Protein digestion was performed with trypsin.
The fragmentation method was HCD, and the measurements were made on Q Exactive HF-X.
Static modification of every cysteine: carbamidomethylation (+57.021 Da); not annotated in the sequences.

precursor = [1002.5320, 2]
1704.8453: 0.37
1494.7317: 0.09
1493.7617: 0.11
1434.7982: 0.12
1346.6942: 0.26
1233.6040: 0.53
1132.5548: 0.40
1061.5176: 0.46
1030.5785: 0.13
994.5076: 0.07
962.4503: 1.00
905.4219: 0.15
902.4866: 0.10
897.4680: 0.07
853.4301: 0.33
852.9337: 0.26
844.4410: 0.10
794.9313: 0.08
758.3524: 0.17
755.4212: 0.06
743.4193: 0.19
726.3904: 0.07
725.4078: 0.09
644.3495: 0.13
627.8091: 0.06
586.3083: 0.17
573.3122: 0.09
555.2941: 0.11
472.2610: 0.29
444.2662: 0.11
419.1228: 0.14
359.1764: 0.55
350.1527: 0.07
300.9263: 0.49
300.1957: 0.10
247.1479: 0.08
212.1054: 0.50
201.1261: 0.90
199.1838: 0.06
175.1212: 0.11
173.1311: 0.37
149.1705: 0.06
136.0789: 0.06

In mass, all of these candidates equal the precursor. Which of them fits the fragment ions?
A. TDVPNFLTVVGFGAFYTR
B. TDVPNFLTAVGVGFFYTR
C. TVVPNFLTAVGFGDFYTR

Best fit: C
Counting the matched b and y ions gives 2 for A, 2 for B and 14 for C.

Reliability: confident, 99%
Assigned peaks: {"136.0789": "Imm-Y", "173.1311": "a2", "175.1212": "y1", "201.1261": "b2", "212.1054": "int PN", "300.1957": "b3", "359.1764": "int PNF", "472.2610": "int PNFL", "573.3122": "int PNFLT", "586.3083": "y4", "644.3495": "int PNFLTA", "758.3524": "y6", "852.9337": "y15++", "853.4301": "y15++ isotope", "905.4219": "y7", "962.4503": "y8", "1061.5176": "y9", "1132.5548": "y10", "1233.6040": "y11", "1346.6942": "y12", "1493.7617": "y13", "1704.8453": "y15"}